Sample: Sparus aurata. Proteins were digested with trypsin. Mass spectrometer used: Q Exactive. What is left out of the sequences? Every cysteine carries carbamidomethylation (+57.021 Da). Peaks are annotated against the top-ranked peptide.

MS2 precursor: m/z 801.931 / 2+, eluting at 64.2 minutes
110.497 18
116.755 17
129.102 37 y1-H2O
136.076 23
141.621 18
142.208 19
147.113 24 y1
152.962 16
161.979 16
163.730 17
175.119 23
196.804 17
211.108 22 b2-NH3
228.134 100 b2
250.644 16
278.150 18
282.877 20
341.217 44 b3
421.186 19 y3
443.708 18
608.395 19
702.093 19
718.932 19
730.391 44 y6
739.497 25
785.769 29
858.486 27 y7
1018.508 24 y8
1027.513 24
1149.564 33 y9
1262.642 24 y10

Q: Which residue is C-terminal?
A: Lysine (K).

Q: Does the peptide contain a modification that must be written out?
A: No modification to report.

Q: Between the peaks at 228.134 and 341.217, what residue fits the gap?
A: The two peaks differ by 113.083; this matches leucine or isoleucine (L/I), residue mass 113.084.

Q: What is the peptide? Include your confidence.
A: LNIIMCKPIVCNK
Estimated confidence: 99%

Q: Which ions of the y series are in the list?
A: y1, y3, y6, y7, y8, y9 and y10.